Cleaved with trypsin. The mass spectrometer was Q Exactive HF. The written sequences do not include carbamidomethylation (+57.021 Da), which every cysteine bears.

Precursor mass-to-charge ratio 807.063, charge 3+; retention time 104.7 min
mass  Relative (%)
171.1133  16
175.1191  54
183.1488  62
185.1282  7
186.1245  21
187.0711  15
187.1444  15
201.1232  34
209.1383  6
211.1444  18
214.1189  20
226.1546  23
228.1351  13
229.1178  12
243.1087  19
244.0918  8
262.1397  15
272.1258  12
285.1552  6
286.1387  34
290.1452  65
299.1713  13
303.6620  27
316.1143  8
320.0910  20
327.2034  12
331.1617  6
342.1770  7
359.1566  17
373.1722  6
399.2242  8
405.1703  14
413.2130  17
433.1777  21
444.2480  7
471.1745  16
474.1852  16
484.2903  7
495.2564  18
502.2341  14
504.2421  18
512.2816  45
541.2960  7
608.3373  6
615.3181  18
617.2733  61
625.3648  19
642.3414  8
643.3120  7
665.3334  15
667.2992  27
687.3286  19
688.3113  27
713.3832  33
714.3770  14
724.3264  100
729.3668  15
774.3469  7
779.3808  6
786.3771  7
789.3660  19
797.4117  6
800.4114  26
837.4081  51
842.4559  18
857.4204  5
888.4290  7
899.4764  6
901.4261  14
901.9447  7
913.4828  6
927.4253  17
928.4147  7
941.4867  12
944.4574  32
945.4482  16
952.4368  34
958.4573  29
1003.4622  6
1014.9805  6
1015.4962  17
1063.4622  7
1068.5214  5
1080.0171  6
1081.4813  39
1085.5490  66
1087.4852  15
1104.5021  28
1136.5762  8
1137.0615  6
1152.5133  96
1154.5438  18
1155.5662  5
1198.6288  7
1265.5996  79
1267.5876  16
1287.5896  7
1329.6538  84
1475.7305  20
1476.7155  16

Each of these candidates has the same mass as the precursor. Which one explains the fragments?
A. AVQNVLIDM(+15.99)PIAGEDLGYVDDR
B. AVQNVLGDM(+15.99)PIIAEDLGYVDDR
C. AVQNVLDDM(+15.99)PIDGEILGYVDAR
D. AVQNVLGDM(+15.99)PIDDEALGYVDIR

The peptide is AVQNVLGDM(+15.99)PIIAEDLGYVDDR (B).

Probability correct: 99%
Matched peaks: 171.11 b(2), 175.12 y(1), 183.15 internal-PI-28, 185.13 internal-IA, 186.12 internal-NV-28, 201.12 internal-DL-28, 211.14 internal-PI, 214.12 internal-NV, 228.14 internal-VQ, 229.12 internal-DL, 243.11 internal-QN, 286.14 internal-LGD, 290.15 y(2), 299.17 b(3), 316.11 internal-AED, 320.09 internal-GDM(+15.99), 327.20 internal-NVL, 342.18 internal-VQN, 405.17 y(3), 413.21 b(4), 433.18 internal-LGDM(+15.99), 484.29 a(5), 495.26 b(5)-17, 504.24 y(4), 512.28 b(5), 608.34 b(6)-17, 625.36 b(6), 667.30 y(5), 724.33 y(6), 729.37 y(13)-18^2+, 797.41 b(8), 837.41 y(7), 927.43 b(9)-17, 944.46 b(9), 945.45 y(17)-18^2+, 952.44 y(8), 1063.46 y(9)-18, 1081.48 y(9), 1136.58 b(11)-18, 1152.51 y(10), 1265.60 y(11), 1475.73 y(13)